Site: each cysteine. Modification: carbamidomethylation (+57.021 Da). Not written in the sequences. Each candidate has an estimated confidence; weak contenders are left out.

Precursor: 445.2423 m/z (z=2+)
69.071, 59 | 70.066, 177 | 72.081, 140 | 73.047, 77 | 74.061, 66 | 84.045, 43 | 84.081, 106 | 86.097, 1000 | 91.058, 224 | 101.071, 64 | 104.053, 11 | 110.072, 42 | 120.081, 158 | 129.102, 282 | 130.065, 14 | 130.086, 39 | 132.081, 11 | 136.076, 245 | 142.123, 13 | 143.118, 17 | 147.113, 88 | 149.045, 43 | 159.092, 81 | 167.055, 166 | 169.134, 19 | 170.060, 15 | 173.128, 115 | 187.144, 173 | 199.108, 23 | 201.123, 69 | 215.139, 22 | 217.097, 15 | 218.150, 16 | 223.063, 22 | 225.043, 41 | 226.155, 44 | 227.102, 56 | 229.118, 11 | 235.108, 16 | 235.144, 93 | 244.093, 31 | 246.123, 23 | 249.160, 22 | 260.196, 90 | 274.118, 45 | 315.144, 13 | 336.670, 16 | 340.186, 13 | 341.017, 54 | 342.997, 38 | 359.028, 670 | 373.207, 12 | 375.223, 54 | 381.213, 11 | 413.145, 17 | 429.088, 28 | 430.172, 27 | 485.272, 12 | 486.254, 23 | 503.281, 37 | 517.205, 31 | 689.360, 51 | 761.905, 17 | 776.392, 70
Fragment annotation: 84.045: imm. Q-NH3; 84.081: imm. K-NH3; 86.097: imm. L/I; 101.071: imm. Q; 129.102: y1-H2O; 130.086: y1-NH3; 147.113: y1; 159.092: imm. W; 173.128: a2; 201.123: b2; 260.196: y2; 336.670: y5-NH3^2; 375.223: y3; 430.172: internal WQD; 485.272: y4-H2O; 486.254: y4-NH3; 503.281: y4; 517.205: internal SWQD; 689.360: y5; 776.392: y6
Match: ISWQDLK
Confidence: 0.99
Theoretical neutral mass: 888.4705 Da | Mass error: -0.5 ppm | Bond coverage: 6 of 6 | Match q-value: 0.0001 | Precursor neutral mass: 888.470 Da

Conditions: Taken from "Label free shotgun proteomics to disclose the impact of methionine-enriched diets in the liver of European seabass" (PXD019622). Organism of origin: Dicentrarchus labrax. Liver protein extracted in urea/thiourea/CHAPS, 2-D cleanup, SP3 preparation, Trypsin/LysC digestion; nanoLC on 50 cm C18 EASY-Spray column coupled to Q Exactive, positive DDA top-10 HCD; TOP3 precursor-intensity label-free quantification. Sample conditions: material: liver; time: 85 days of feeding. Enzyme: trypsin. Mass spectrometer: Q Exactive.